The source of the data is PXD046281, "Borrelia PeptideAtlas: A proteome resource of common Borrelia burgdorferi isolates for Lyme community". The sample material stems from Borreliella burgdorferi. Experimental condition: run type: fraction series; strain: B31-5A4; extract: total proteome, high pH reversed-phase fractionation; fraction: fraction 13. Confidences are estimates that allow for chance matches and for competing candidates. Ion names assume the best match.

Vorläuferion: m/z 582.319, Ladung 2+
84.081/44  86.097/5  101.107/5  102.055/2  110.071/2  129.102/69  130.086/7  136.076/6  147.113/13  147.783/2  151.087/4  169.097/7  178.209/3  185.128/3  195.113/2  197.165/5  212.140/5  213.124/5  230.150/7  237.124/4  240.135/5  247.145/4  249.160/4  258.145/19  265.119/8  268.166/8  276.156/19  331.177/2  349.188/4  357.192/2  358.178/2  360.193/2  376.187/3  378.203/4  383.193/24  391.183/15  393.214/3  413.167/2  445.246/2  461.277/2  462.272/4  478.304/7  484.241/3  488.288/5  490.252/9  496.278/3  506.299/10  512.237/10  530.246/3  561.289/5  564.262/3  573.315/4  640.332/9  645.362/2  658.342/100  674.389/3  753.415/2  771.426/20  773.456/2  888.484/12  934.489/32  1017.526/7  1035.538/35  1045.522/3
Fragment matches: Imm-K-NH3 at 84.081, Imm-L/I at 86.097, a1 at 101.107, y1-H2O at 129.102, y1-NH3 at 130.086, y1 at 147.113, y4 at 490.252, y5 at 561.289, prec-H2O²⁺ at 573.315, b6 at 674.389, b9 at 1017.526, y9 at 1035.538
Sequence: KFVLDAN[+0.9840]IN[+0.9840]K (confidence 99%)
Elemental formula: C53H86N12O17; Monoisotopic mass: 1162.6234 Da; Backbone bonds with an ion: 4 of 9; Observed mass: 1162.623 Da; Stretches of unproven order: F2-D5, N7-N9